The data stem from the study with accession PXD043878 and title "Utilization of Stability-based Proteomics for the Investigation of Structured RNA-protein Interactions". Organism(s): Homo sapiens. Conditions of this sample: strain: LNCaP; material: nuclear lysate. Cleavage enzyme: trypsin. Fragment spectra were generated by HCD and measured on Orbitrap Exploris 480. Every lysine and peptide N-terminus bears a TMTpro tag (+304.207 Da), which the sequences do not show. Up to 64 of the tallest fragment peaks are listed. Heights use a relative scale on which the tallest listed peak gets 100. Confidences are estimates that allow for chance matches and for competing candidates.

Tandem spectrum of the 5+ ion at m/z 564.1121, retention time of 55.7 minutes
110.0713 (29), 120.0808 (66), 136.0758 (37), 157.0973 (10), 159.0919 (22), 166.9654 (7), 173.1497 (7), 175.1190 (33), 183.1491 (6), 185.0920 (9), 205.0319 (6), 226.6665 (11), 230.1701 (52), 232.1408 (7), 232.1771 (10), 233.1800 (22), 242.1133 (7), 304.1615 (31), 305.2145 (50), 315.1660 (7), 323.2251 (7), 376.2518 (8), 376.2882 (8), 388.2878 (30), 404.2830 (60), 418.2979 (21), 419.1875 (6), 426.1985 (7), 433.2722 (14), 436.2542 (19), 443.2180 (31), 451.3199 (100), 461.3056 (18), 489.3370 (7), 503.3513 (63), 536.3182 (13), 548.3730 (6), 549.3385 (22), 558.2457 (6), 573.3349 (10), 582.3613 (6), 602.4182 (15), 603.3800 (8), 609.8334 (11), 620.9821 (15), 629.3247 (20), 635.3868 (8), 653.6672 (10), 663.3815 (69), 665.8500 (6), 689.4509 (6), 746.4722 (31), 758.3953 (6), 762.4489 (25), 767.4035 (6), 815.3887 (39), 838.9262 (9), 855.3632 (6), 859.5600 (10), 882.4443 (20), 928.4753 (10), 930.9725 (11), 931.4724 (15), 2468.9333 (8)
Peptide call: VVVSGLPPSGSWQDLKDHMR (confidence 0.99)
PTMs: only the fixed ones
Calculated monoisotopic mass: 2815.5300 Da
Protein: Serine/arginine-rich splicing factor 1 (SRSF1, Q07955)
Residues: 123-142
Neutral mass: 2815.524 Da
Residues whose order the peaks leave open: G10-Q13, D14-K16, H18-M19
Labelled peaks: 175.1190 = y1 +R; 443.2180 = y3 +HM; 558.2457 = y4 +D; 609.8334 = y7^2 +DLK; 838.9262 = y11^2; 882.4443 = y12^2 +S; 930.9725 = y13^2 +P; 620.9821 = y13^3; 404.2830 = b1 +V; 503.3513 = b2 +V; 602.4182 = b3 +V; 689.4509 = b4 +S; 746.4722 = b5 +G; 859.5600 = b6 +L; 758.3953 = y9-17^2; 376.2882 = a1; 242.1133 = int(PSG); 426.1985 = int(PPSGS); 110.0713 = imm. H; 159.0919 = imm. W; 305.2145 = tag ion; 931.4724 = y13^2+i